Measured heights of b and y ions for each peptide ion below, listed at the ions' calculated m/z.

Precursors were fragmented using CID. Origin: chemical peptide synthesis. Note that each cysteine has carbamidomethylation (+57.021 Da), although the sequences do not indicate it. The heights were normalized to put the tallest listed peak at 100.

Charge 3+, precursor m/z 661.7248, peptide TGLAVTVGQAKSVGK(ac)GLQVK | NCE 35
272.160 8 b3
343.198 8 b4
374.240 2 y3
386.240 2 y7²⁺
435.774 2 y8²⁺
442.266 12 b5
479.290 2 y9²⁺
487.324 1 y4
513.801 2 b11²⁺
543.314 6 b6
544.345 9 y5
557.317 4 b12²⁺
578.856 5 y11²⁺
606.851 2 b13²⁺
635.362 2 b14²⁺
642.382 10 b7
671.396 16 y13²⁺
699.404 1 b8
714.451 2 y6
720.414 13 b15²⁺
748.925 3 b16²⁺
771.472 100 y7
805.467 3 b17²⁺
820.988 62 y16²⁺
827.462 1 b9
856.507 57 y17²⁺
869.497 4 b18²⁺
870.541 4 y8
898.499 2 b10
913.049 3 y18²⁺
919.031 7 b19²⁺
941.560 3 y19²⁺
957.573 7 y9
1113.626 1 b12

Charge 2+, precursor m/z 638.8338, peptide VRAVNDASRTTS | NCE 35
256.177 4 b2
327.214 1 b3
426.282 2 b4
464.246 3 y4
485.265 15 b9²⁺
535.789 4 b10²⁺
540.325 6 b5
551.278 5 y5
586.313 13 b11²⁺
589.300 3 y11²⁺
622.315 100 y6
655.352 98 b6
726.389 5 b7
737.342 4 y7
813.421 4 b8
851.385 8 y8
950.454 4 y9
1021.491 18 y10

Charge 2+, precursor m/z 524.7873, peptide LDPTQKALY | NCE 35
182.081 7 y1
229.118 6 b2
295.165 3 y2
377.708 1 b7²⁺
410.732 100 y7²⁺
434.250 11 b8²⁺
468.245 2 y8²⁺
494.297 1 y4
555.277 1 b5
622.356 1 y5
754.409 4 b7
820.456 15 y7
867.493 16 b8

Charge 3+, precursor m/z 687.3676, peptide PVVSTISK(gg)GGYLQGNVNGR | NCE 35
197.128 3 b2
232.140 2 y2
296.197 9 b3
346.183 8 y3
372.691 2 y7²⁺
383.229 6 b4
429.233 4 y8²⁺
445.252 6 y4
484.277 4 b5
510.765 2 y9²⁺
520.790 3 b10²⁺
539.275 2 y10²⁺
559.295 9 y5
567.786 6 y11²⁺
597.361 11 b6
602.322 3 b11²⁺
616.316 47 y6
658.864 10 b12²⁺
722.893 9 b13²⁺
732.371 29 y13²⁺
744.375 34 y7
751.404 2 b14²⁺
788.913 24 y14²⁺
808.426 2 b15²⁺
839.437 17 y15²⁺
857.459 15 y8
857.960 8 b16²⁺
882.953 27 y16²⁺
914.981 7 b17²⁺
926.531 6 b8
932.487 100 y17²⁺
943.492 2 b18²⁺
982.021 6 y18²⁺
983.552 2 b9
1020.522 3 y9
1040.573 3 b10
1077.544 3 y10
1134.565 8 y11
1203.637 2 b11
1316.721 1 b12

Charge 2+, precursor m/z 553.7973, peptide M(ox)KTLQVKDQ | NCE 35
245.137 9 y4²⁺
262.103 36 y2
276.138 48 b2
309.668 1 b5²⁺
359.202 5 b6²⁺
377.185 22 b3
390.198 61 y3
416.232 4 y7²⁺
423.249 6 b7²⁺
480.280 100 y8²⁺
489.267 81 y4
490.269 52 b4
617.325 35 y5
618.328 31 b5
717.396 69 b6
730.409 55 y6
831.457 95 y7
845.491 48 b7
959.552 16 y8
960.518 51 b8

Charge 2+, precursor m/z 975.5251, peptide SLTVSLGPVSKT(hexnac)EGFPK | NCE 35
302.171 3 b3
391.234 4 y3
401.239 3 b4
448.255 29 y4
488.271 6 b5
535.316 2 b11²⁺
548.780 4 y8²⁺
577.298 8 y5
601.356 5 b6
646.840 1 y10²⁺
658.377 8 b7
675.351 3 y11²⁺
731.893 5 y12²⁺
751.901 2 b13²⁺
755.430 2 b8
775.409 23 y13²⁺
824.943 20 y14²⁺
854.498 6 b9
881.425 11 y6
902.472 4 b16²⁺
932.009 8 y16²⁺
941.530 5 b10
1009.520 7 y7
1069.625 5 b11
1096.552 21 y8
1195.620 2 y9
1292.673 77 y10
1349.695 100 y11
1373.752 3 b12
1462.779 17 y12
1502.795 15 b13
1549.811 25 y13
1559.816 2 b14
1648.879 2 y14
1706.885 20 b15
1749.927 5 y15

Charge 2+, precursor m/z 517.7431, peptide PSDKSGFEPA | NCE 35
185.092 2 b2
187.108 40 y2
300.119 2 b3
316.150 1 y3
424.693 4 b8²⁺
428.214 5 b4
473.219 33 b9²⁺
572.267 1 b6
607.272 2 y6
719.336 10 b7
735.367 2 y7
848.378 100 b8
850.394 13 y8
937.426 10 y9

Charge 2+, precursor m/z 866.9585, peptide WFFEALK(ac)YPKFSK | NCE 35
334.155 14 b2
381.213 18 y3
470.269 2 y7²⁺
481.223 11 b3
509.308 8 y4
526.811 1 y8²⁺
562.329 8 y9²⁺
564.282 2 b8²⁺
606.361 86 y5
610.266 9 b4
612.808 2 b9²⁺
626.850 3 y10²⁺
676.856 2 b10²⁺
681.303 15 b5
700.385 50 y11²⁺
750.390 6 b11²⁺
769.424 100 y6
773.919 23 y12²⁺
794.387 28 b6
939.530 76 y7
964.493 32 b7
1052.614 53 y8
1123.651 49 y9
1127.556 31 b8
1224.609 2 b9
1252.694 29 y10
1352.704 2 b10
1399.762 34 y11
1499.772 12 b11
1546.830 2 y12
1586.804 6 b12

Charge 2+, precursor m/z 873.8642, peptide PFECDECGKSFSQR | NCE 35
245.128 2 b2
303.178 3 y2
374.171 17 b3
390.210 18 y3
405.217 6 y7²⁺
485.232 3 y8²⁺
534.202 12 b4
537.278 25 y4
549.753 2 y9²⁺
607.267 6 y10²⁺
624.310 100 y5
649.229 55 b5
679.263 5 b11²⁺
687.282 33 y11²⁺
751.804 36 y12²⁺
752.405 32 y6
778.271 13 b6
786.808 1 b13²⁺
809.426 48 y7
825.338 49 y13²⁺
938.302 9 b7
969.457 58 y8
995.323 4 b8
1098.500 74 y9
1123.418 41 b9
1210.450 8 b10
1213.527 29 y10
1357.519 13 b11
1373.557 30 y11
1444.551 5 b12
1502.600 15 y12
1572.609 8 b13
1649.668 2 y13

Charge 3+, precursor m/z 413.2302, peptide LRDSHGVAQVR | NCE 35
175.119 6 y1
237.145 1 y4²⁺
270.192 2 b2
274.187 5 y2
305.159 46 b5²⁺
333.670 100 b6²⁺
383.204 35 b7²⁺
383.720 23 y7²⁺
385.219 54 b3
402.246 36 y3
418.722 5 b8²⁺
427.236 58 y8²⁺
472.251 13 b4
473.283 95 y4
482.752 10 b9²⁺
484.749 5 y9²⁺
532.286 7 b10²⁺
562.800 2 y10²⁺
572.352 27 y5
609.310 12 b5
629.373 78 y6
666.332 9 b6

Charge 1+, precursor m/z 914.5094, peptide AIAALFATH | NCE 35
257.124 2 y2
327.203 13 b4
328.162 16 y3
440.287 17 b5
475.230 34 y4
587.355 50 b6
588.314 34 y5
658.392 64 b7
659.351 27 y6
730.388 40 y7
759.440 100 b8
843.472 6 y8